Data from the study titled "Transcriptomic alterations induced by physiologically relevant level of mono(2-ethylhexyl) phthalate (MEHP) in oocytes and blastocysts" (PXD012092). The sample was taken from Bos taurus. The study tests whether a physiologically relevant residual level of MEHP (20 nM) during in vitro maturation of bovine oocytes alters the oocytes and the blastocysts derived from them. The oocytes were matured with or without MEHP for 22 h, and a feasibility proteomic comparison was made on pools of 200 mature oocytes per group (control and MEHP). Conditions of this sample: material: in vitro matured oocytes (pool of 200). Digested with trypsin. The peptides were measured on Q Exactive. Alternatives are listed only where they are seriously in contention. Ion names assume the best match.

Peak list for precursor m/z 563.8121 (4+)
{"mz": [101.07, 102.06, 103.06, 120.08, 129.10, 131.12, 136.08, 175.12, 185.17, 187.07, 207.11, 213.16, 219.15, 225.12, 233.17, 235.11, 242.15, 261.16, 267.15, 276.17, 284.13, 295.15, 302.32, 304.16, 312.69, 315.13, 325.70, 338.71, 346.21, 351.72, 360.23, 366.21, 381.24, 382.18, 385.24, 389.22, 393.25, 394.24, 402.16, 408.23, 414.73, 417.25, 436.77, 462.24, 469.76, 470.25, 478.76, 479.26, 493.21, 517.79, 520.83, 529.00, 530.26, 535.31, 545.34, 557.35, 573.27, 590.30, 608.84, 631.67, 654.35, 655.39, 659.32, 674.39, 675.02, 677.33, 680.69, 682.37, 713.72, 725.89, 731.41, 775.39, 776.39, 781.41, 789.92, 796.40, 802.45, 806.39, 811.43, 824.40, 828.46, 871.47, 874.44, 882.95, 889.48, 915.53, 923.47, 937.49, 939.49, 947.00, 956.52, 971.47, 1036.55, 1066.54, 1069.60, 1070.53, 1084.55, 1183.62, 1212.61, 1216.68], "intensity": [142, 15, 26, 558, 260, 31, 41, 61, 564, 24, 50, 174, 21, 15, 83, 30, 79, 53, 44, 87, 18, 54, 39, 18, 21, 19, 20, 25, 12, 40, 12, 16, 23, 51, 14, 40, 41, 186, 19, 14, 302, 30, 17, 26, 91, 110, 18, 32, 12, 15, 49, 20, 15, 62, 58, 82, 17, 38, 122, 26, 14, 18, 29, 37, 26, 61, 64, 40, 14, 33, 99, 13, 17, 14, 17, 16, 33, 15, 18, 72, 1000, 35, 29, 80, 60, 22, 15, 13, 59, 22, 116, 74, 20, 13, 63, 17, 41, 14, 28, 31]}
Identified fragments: 175.12 = y1 | 304.16 = y2 | 417.25 = y3 | 731.41 = y6 | 366.21 = y6^2 | 828.46 = y7 | 414.73 = y7^2 | 956.52 = y8 | 478.76 = y8^2 | 1069.60 = y9 | 535.31 = y9^2 | 1216.68 = y10 | 608.84 = y10^2 | 682.37 = y11^2 | 725.89 = y12^2 | 882.95 = y15^2 | 947.00 = y16^2 | 631.67 = y16^3 | 680.69 = y17^3 | 713.72 = y18^3 | 213.16 = b2 | 360.23 = b3 | 545.34 = b5 | 674.39 = b6 | 802.45 = b7 | 889.48 = b8 | 1036.55 = b9 | 1183.62 = b10 | 789.92 = b14^2 | 811.43 = y7-NH3 | 939.49 = y8-NH3 | 469.76 = y8-H2O^2 | 470.25 = y8-NH3^2 | 874.44 = y15-NH3^2 | 871.47 = b8-H2O | 781.41 = b14-NH3^2 | 185.17 = a2 | 187.07 = int GE | 207.11 = int SF-CO | 233.17 = int FL-CO | 235.11 = int SF | 242.15 = int LQ | 261.16 = int FL | 267.15 = int FF-CO | 276.17 = int FK | 284.13 = int PGE | 295.15 = int FF | 315.13 = int GEQ | 382.18 = int SFF | 389.22 = int FLQ | 402.16 = int GEQS | 408.23 = int FFL | 462.24 = int FKGE | 654.35 = int PGEKLE | 101.07 = Imm-Q | 102.06 = Imm-E | 120.08 = Imm-F
Plausible peptides: {"LVFKGEQSFFLQPGEKLER": "99%"}
Molecular formula: C105H162N26O29; Precursor mass error: +8.5 ppm; Intensity explained: 76%; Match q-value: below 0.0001; Precursor neutral mass: 2251.219 Da; Order not fixed by the main ion series: E15-K16